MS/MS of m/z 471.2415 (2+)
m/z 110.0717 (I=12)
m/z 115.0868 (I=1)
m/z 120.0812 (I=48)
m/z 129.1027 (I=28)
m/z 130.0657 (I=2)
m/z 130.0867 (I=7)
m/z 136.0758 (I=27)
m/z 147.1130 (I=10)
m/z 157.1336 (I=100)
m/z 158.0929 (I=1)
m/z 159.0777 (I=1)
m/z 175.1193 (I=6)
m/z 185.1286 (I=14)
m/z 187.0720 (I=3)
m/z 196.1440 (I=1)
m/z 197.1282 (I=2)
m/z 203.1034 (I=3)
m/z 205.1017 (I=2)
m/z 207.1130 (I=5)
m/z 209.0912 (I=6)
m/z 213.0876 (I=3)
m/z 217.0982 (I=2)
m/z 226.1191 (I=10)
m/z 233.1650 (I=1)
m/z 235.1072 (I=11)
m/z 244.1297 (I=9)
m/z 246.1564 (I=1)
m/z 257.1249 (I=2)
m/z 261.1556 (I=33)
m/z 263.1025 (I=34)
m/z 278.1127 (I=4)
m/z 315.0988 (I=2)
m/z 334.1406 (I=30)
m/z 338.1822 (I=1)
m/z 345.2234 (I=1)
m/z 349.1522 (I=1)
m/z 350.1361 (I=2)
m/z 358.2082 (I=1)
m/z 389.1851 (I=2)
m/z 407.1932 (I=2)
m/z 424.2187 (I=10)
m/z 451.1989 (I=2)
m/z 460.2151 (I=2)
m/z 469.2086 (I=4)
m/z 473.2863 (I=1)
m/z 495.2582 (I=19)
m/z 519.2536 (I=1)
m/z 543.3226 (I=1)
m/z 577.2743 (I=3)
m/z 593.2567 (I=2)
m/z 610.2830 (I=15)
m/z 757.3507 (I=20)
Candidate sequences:
1. AIFDAYNK (confidence 99%)
PTMs: none
Precursor mass error: +3.2 ppm
Share of listed intensity explained: 85%
Protein: Putative septation protein SpoVG (spoVG, S6A048)
Residues the ladder does not order: A1-I2
Ion assignments: 120.0812 imm. F | 129.1027 y1-18 | 130.0867 y1-17 | 136.0758 imm. Y | 147.1130 y1 | 157.1336 a2 | 159.0777 internal DA-28 | 185.1286 b2 | 187.0720 internal DA | 207.1130 internal AY-28 | 235.1072 internal AY | 244.1297 y2-17 | 261.1556 y2 | 263.1025 internal FD | 278.1127 internal YN | 334.1406 internal FDA | 349.1522 internal AYN | 350.1361 internal DAY | 407.1932 y3-17 | 424.2187 y3 | 495.2582 y4 | 593.2567 y5-17 | 610.2830 y5 | 757.3507 y6

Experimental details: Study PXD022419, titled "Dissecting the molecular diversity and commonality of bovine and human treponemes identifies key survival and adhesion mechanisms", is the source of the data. Experimental condition: organism: Treponema pedis; material: cell pellet. Digested with trypsin. Spectra from Q Exactive.